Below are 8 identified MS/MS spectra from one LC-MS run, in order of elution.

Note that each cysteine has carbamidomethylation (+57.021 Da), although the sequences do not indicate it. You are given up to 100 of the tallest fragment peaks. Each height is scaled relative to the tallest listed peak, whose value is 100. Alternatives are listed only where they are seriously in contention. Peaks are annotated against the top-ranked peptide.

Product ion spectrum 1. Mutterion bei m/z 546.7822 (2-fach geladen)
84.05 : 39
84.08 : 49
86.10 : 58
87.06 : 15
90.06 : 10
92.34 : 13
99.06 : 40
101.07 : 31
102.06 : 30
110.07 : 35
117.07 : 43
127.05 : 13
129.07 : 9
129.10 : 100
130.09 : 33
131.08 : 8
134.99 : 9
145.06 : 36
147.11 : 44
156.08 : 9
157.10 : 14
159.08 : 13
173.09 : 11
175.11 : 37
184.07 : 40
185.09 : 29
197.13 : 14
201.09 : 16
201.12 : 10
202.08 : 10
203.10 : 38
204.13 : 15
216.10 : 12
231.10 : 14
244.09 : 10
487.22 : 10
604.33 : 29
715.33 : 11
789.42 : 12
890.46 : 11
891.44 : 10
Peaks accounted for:
147.11  y(1) +K
604.33  y(6)
789.42  y(8) +GQ
890.46  y(9) +T
203.10  b(2) +TT
129.10  y(1)-H2O
130.09  y(1)-NH3
185.09  b(2)-H2O
175.11  a(2)
84.05  imm. E-H2O
84.08  imm. K-NH3
86.10  imm. L/I
101.07  imm. Q
102.06  imm. E
First choice: TTTGQGLGTEK
Probability: 90%
Runners-up: none close
Monoisotopic mass: 1091.5459 Da
Intensity explained: 54%
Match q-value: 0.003

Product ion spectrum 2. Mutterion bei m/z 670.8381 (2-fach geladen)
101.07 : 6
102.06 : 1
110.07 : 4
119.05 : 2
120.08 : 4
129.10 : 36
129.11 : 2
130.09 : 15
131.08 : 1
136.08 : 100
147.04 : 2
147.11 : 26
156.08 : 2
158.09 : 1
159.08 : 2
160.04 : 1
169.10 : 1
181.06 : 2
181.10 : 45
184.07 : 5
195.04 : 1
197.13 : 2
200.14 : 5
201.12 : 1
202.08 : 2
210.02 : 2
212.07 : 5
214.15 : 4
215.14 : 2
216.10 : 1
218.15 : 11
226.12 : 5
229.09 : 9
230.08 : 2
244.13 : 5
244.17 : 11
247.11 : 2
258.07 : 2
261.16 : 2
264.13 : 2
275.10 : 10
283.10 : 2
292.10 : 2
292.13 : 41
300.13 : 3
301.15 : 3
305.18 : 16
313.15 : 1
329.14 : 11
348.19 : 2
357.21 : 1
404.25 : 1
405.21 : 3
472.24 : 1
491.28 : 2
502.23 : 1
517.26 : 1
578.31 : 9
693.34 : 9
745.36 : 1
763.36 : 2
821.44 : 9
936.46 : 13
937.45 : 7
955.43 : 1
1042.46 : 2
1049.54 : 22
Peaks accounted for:
147.11  y(1) +K
218.15  y(2) +A
305.18  y(3) +S
404.25  y(4) +V
491.28  y(5) +S
578.31  y(6) +S
693.34  y(7) +D
821.44  y(8) +K
936.46  y(9) +D
1049.54  y(10) +L
292.13  b(2) +YQ
405.21  b(3) +L
763.36  b(6) +DKD
129.10  y(1)-H2O
130.09  y(1)-NH3
200.14  y(2)-H2O
201.12  y(2)-NH3
275.10  b(2)-NH3
502.23  b(4)-H2O
745.36  b(6)-H2O
264.13  a(2)
131.08  int. SA-CO
159.08  int. SA
244.13  int. DK
357.21  int. LDK
472.24  int. LDKD
101.07  imm. Q
136.08  imm. Y
First choice: YQLDKDSSVSAK
Probability: 99%
Runners-up: none close
Monoisotopic mass: 1339.6620 Da
Intensity explained: 69%
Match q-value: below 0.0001
Probably co-isolated: NNASTDYDLSNK (2+), giving b(2) 229.09, y(2) 261.16, b(3) 300.13, y(3) 348.19, y(8) 955.43, y(9) 1042.46

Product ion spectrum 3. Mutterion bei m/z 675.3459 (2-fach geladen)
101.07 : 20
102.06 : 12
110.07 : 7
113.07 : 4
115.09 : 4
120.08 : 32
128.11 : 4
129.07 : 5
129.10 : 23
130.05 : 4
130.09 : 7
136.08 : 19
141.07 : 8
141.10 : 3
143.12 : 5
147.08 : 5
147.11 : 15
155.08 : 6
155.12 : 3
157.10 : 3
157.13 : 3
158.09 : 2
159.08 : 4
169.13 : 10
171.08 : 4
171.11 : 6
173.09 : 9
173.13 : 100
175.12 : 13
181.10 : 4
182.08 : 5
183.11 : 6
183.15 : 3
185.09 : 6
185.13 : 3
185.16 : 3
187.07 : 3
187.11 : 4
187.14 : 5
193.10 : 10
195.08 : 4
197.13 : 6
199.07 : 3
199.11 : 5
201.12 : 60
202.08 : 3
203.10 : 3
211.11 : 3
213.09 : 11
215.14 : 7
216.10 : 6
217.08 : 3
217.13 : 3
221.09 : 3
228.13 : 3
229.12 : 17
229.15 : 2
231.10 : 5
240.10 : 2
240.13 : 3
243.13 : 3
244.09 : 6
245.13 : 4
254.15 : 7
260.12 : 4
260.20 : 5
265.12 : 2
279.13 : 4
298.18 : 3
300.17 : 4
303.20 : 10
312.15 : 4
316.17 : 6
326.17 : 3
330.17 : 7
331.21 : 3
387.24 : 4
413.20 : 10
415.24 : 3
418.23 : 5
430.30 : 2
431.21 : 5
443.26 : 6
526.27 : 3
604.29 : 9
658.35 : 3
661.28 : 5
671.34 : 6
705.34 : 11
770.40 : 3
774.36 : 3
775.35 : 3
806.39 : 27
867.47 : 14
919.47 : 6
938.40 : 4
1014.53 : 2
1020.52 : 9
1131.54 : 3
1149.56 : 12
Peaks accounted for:
147.11  y(1) +K
303.20  y(3) +GV
418.23  y(4) +D
604.29  y(6) +GE
705.34  y(7) +T
806.39  y(8) +T
919.47  y(9) +I
1020.52  y(10) +T
1149.56  y(11) +E
201.12  b(2) +TV
330.17  b(3) +E
431.21  b(4) +T
129.10  y(1)-H2O
130.09  y(1)-NH3
229.15  y(2)-NH3
1131.54  y(11)-H2O
183.11  b(2)-H2O
312.15  b(3)-H2O
413.20  b(4)-H2O
173.13  a(2)
260.12  int. TTG
102.06  imm. E
First choice: TVETITTGEDGVK
Probability: 99%
Runners-up: none close
Monoisotopic mass: 1348.6722 Da
Intensity explained: 45%
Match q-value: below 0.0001

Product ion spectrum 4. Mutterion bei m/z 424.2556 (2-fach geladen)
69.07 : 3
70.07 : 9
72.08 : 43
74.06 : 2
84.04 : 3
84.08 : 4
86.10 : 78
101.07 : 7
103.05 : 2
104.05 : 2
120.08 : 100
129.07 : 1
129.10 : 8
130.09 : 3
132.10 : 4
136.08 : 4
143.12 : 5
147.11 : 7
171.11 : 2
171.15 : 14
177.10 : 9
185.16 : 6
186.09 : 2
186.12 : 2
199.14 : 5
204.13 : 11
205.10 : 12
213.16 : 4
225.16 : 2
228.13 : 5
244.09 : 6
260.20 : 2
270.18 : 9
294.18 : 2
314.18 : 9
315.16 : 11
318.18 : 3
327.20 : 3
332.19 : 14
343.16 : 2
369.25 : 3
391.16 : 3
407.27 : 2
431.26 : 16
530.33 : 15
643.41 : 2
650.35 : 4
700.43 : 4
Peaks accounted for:
147.11  y(1) +K
204.13  y(2) +G
332.19  y(3) +Q
431.26  y(4) +V
530.33  y(5) +V
643.41  y(6) +I
700.43  y(7) +G
205.10  b(2) +FG
318.18  b(3) +I
129.10  y(1)-H2O
130.09  y(1)-NH3
186.12  y(2)-H2O
314.18  y(3)-H2O
315.16  y(3)-NH3
177.10  a(2)
143.12  int. GI-CO
171.11  int. GI
171.15  int. VV-CO
185.16  int. IV-CO
186.09  int. QG
199.14  int. VV
213.16  int. IV
228.13  int. VQ
270.18  int. GIV
327.20  int. VVQ
369.25  int. GIVV
72.08  imm. V
84.04  imm. Q-NH3
84.08  imm. K-NH3
86.10  imm. L/I
101.07  imm. Q
120.08  imm. F
First choice: FGIVVQGK
Probability: 99%
Runners-up: none close
Monoisotopic mass: 846.4963 Da
Intensity explained: 90%
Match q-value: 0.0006

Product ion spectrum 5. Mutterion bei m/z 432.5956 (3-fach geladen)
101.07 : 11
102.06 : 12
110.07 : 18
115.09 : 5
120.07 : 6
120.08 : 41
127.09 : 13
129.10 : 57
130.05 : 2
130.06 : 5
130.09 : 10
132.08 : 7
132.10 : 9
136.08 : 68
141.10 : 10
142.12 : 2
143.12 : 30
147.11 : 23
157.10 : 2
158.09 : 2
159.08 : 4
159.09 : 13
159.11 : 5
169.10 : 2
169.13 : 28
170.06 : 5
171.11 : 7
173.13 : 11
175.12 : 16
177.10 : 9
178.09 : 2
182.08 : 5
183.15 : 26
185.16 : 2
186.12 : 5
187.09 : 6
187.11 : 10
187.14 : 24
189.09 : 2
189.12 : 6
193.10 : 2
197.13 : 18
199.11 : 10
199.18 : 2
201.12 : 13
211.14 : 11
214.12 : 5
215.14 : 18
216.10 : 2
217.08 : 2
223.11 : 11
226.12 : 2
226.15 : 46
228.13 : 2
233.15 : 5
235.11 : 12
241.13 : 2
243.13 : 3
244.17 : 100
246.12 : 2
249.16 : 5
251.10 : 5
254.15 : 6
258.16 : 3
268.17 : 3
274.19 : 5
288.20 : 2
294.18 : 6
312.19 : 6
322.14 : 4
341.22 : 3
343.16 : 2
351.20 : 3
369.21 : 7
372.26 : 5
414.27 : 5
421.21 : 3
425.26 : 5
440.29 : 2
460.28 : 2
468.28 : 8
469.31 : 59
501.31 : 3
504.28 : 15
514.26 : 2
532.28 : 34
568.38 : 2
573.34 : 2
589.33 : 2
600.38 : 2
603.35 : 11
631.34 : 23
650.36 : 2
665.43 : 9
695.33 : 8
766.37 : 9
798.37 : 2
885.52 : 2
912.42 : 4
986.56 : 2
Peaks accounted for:
147.11  y(1) +K
244.17  y(2) +P
372.26  y(3) +K
469.31  y(4) +P
568.38  y(5) +V
665.43  y(6) +P
885.52  y(8) +GY
986.56  y(9) +T
197.13  b(2) +VP
468.28  b(5) +ITG
631.34  b(6) +Y
129.10  y(1)-H2O
130.09  y(1)-NH3
226.15  y(2)-H2O
169.13  a(2)
440.29  a(5)
603.35  a(6)
294.18  int. PVP
312.19  int. PIT
322.14  int. TGY
369.21  int. PITG
532.28  int. PITGY
136.08  imm. Y
First choice: VPITGYPVPKPK
Probability: 99%
Runners-up: none close
Monoisotopic mass: 1294.7649 Da
Intensity explained: 49%
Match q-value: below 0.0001

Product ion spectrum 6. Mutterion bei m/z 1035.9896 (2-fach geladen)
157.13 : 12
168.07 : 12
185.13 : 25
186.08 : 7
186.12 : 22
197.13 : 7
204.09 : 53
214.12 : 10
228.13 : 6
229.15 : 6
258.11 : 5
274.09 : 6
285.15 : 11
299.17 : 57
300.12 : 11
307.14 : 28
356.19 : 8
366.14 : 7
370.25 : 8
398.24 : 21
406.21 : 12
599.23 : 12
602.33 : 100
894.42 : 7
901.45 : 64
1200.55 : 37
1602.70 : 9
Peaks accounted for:
307.14  y(2) +CK
406.21  y(3) +V
602.33  y(5) +PV
901.45  y(8) +PSD
1200.55  y(11) +PSD
1602.70  y(15)
185.13  b(2) +AI
299.17  b(3) +N
398.24  b(4) +V
157.13  a(2)
370.25  a(4)
186.12  int. NV-CO
197.13  int. PV
214.12  int. NV
228.13  int. IN
258.11  int. AGE
285.15  int. NVA
300.12  int. PSD
599.23  int. PSDPSD
First choice: AINVAGESEPSDPSDPVVCK
Probability: 90%
Runners-up: none close
Monoisotopic mass: 2069.9575 Da
Intensity explained: 81%
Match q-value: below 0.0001

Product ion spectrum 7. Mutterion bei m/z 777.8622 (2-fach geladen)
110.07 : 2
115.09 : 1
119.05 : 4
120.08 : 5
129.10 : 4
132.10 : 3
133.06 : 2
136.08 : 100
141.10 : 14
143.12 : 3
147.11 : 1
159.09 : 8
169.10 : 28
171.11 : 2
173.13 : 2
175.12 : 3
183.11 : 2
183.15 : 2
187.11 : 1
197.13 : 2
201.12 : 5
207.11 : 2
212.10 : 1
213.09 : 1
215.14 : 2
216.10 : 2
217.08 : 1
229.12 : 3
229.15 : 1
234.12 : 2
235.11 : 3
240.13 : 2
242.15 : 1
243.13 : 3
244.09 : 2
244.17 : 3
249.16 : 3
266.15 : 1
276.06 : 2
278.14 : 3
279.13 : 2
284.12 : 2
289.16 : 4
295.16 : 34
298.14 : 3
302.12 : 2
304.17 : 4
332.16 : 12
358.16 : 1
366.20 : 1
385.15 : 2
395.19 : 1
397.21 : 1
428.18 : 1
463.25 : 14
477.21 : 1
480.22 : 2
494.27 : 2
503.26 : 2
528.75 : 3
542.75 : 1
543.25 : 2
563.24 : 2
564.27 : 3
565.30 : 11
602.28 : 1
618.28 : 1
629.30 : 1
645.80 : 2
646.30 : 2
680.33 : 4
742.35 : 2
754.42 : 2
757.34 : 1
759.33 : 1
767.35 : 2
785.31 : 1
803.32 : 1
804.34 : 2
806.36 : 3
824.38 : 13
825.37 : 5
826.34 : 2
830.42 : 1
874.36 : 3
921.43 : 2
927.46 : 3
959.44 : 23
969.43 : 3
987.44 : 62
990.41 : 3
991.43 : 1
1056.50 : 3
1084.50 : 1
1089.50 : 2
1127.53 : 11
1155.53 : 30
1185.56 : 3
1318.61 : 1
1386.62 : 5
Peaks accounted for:
175.12  y(1) +R
289.16  y(2) +N
503.26  y(4) +VD
618.28  y(5) +D
804.34  y(7) +AD
990.41  y(8) +W
1089.50  y(9) +V
1386.62  y(12) +PAE
742.35  y(13)^2 +P
169.10  b(2) +AP
266.15  b(3) +P
565.30  b(6) +AEV
141.10  a(2)
159.09  imm. W
First choice: APPAEVWADDVDNR
Probability: 99%
Runners-up: none close
Monoisotopic mass: 1553.7110 Da
Intensity explained: 16%
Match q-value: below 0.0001

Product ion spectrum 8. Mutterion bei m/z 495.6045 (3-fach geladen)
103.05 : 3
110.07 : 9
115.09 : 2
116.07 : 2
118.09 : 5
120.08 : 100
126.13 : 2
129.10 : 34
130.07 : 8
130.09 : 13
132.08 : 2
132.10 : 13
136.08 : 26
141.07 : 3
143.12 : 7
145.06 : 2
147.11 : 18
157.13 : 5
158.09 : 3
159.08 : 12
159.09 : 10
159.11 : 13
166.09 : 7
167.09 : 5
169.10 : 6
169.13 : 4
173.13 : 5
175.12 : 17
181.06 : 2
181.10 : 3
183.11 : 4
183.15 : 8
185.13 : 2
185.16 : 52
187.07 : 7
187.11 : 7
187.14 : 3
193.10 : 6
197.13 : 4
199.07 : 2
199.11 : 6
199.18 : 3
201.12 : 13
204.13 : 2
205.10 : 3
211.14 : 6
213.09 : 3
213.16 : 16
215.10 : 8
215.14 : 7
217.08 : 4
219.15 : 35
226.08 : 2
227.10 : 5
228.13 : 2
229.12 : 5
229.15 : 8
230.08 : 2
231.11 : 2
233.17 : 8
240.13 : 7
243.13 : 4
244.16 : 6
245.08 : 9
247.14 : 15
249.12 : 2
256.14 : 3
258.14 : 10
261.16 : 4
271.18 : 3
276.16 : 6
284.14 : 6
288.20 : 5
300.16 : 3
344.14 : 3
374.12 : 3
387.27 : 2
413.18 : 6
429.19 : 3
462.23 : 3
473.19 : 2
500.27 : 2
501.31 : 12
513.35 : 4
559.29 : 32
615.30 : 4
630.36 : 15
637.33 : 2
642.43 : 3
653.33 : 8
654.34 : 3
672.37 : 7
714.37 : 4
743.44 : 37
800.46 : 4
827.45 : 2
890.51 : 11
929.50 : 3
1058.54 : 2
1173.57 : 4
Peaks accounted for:
147.11  y(1) +K
276.16  y(2) +E
462.23  y(3) +W
559.29  y(4) +P
672.37  y(5) +L
800.46  y(6) +K
929.50  y(7) +E
1058.54  y(8) +E
1173.57  y(9) +D
213.16  b(2) +VL
129.10  y(1)-H2O
130.09  y(1)-NH3
258.14  y(2)-H2O
185.16  a(2)
344.14  int. VDE
374.12  int. DEE
413.18  int. PWE
473.19  int. VDEE
500.27  int. EEKL
159.09  imm. W
First choice: VLVDEEKLPWEK
Probability: 99%
Runners-up: none close
Monoisotopic mass: 1483.7922 Da
Intensity explained: 27%
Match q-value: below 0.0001
Probably co-isolated: VFLENVIR (2+), giving y(1) 175.12, b(2) 247.14, y(2) 288.20, y(3) 387.27, y(4) 501.31, y(5) 630.36, y(6) 743.44, y(7) 890.51

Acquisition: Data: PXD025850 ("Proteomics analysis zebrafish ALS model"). Species: Danio rerio. Sample conditions: material: whole larvae; time: 6 days post fertilization. Proteolysis: trypsin. Mass spectrometer used: Q Exactive.